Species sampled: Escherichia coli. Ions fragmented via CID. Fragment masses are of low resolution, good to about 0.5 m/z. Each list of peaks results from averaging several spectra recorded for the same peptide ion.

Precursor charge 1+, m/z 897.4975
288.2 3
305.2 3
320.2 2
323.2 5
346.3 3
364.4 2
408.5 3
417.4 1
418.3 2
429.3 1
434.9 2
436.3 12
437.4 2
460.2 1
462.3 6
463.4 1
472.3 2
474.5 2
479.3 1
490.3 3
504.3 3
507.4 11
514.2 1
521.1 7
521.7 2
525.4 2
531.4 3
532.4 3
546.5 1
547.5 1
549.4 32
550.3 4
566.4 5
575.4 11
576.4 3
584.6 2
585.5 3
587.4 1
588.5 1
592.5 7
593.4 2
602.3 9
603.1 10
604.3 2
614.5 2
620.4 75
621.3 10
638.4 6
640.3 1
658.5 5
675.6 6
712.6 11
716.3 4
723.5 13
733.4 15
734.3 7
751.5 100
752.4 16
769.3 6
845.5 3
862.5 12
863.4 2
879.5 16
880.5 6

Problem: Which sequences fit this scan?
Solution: GQHLLAMK
Match confidence: confident

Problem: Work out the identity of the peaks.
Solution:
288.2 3 ?
305.2 3 ?
320.2 2 ?
323.2 5 ?
346.3 3 ?
364.4 2 ?
408.5 3 ?
417.4 1 ?
418.3 2 b4-H2O
429.3 1 ?
434.9 2 ?
436.3 12 b4
437.4 2 b4 13C
460.2 1 ?
462.3 6 ?
463.4 1 ?
472.3 2 ?
474.5 2 ?
479.3 1 ?
490.3 3 ?
504.3 3 ?
507.4 11 ?
514.2 1 ?
521.1 7 ?
521.7 2 ?
525.4 2 ?
531.4 3 b5-H2O
532.4 3 ?
546.5 1 ?
547.5 1 ?
549.4 32 b5
550.3 4 b5 13C
566.4 5 ?
575.4 11 y5
576.4 3 y5 13C
584.6 2 ?
585.5 3 ?
587.4 1 ?
588.5 1 ?
592.5 7 ?
593.4 2 ?
602.3 9 b6-H2O
603.1 10 ?
604.3 2 ?
614.5 2 ?
620.4 75 b6
621.3 10 b6 13C
638.4 6 ?
640.3 1 ?
658.5 5 ?
675.6 6 ?
712.6 11 y6
716.3 4 ?
723.5 13 a7
733.4 15 b7-H2O
734.3 7 b7-H2O 13C
751.5 100 b7
752.4 16 b7 13C
769.3 6 ?
845.5 3 ?
862.5 12 ?
863.4 2 ?
879.5 16 p-H2O
880.5 6 ?

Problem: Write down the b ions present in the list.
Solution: b4, b5, b6 and b7.